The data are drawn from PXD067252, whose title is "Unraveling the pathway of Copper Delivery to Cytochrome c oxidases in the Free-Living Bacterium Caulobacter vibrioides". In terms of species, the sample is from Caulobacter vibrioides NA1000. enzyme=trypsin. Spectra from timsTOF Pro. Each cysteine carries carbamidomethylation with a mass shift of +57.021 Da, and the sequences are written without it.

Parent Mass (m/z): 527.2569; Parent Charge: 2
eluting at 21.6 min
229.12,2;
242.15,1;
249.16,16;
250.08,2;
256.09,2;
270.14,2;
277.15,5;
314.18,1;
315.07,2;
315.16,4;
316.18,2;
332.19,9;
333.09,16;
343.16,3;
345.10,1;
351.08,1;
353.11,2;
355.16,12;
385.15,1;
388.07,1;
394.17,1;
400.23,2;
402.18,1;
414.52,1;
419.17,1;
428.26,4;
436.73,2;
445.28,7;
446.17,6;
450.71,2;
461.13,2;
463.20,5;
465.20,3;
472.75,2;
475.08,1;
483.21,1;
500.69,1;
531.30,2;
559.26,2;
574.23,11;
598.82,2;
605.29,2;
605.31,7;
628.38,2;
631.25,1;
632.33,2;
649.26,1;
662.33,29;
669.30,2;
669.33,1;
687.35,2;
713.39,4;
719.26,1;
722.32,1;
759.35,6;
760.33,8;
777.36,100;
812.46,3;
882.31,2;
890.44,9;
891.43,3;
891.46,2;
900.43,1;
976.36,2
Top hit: YIDGCLQGK 0.99
Modifications: only the fixed ones
Mass error: +3.0 ppm
Matched intensity: 67%
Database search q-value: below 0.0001
Protein match: Fructose-1,6-bisphosphatase class 1 (fbp, Q9A8G9)
Residues: 224-232
Organism: Caulobacter vibrioides
Order taken from the database: Q7-K9
Fragment ions: int(LQ) (242.15) | a2 (249.16) | b2 (277.15) | y3-H2O (314.18) | y3-NH3 (315.16) | y3 (332.19) | int(DGC) (333.09) | int(CLQ) (402.18) | y4 (445.28) | int(IDGC) (446.17) | y5 (605.31) | y6 (662.33) | b6 (722.32) | y7-H2O (759.35) | y7-NH3 (760.33) | y7 (777.36) | y8 (890.44)